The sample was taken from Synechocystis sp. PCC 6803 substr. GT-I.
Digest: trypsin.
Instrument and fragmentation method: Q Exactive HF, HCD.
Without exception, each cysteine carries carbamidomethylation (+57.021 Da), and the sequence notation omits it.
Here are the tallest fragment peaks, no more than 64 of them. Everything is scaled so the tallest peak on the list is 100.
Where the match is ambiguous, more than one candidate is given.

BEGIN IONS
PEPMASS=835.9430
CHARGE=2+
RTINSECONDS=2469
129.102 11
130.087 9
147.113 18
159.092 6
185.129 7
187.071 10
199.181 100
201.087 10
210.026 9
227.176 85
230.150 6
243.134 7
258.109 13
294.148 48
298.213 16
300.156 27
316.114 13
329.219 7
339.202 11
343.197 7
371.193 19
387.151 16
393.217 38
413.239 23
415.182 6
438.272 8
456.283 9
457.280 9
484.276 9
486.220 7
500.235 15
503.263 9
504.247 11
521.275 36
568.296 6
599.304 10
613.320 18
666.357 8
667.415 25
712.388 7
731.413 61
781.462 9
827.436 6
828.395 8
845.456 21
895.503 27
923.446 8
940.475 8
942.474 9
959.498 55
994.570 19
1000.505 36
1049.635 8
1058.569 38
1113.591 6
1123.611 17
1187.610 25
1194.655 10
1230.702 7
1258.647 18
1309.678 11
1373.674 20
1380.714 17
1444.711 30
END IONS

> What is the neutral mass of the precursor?
1669.871 Da, calculated as (m/z − 1.00728) × 2.

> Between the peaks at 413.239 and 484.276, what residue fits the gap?
It works out to 71.037, which fits alanine (A) (residue mass 71.037).

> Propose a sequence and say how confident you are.
LLADAEVNNPIQVM(+15.99)K [99%]

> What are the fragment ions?
y(1)-H2O: 129.10
y(1)-NH3: 130.09
y(1): 147.11
internal-LA: 185.13
internal-AD: 187.07
a(2): 199.18
internal-AE: 201.09
b(2): 227.18
y(2)-CH4SO: 230.15
internal-ADA: 258.11
y(2): 294.15
b(3): 298.21
internal-LAD: 300.16
internal-DAE: 316.11
y(3)-CH4SO: 329.22
internal-PIQ: 339.20
internal-LADA: 371.19
internal-ADAE: 387.15
y(3): 393.22
b(4): 413.24
internal-DAEV: 415.18
internal-PIQV: 438.27
a(5): 456.28
y(4)-CH4SO: 457.28
b(5): 484.28
y(4)-H2O: 503.26
y(4)-NH3: 504.25
y(4): 521.28
b(6): 613.32
y(6)-CH4SO: 667.42
b(7): 712.39
y(6): 731.41
y(7)-CH4SO: 781.46
precursor-NH3 2+: 827.44
y(7): 845.46
y(8)-CH4SO: 895.50
b(9)-NH3: 923.45
b(9): 940.48
y(8)-NH3: 942.47
y(8): 959.50
y(9)-CH4SO: 994.57
y(9): 1058.57
y(10)-CH4SO: 1123.61
y(10): 1187.61
y(11)-CH4SO: 1194.66
y(11): 1258.65
y(12)-CH4SO: 1309.68
y(12): 1373.67
y(13)-CH4SO: 1380.71
y(13): 1444.71

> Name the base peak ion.
Ion a(2) is the peak at m/z 199.181: the first 2 residues (LL), charge 1+, minus CO.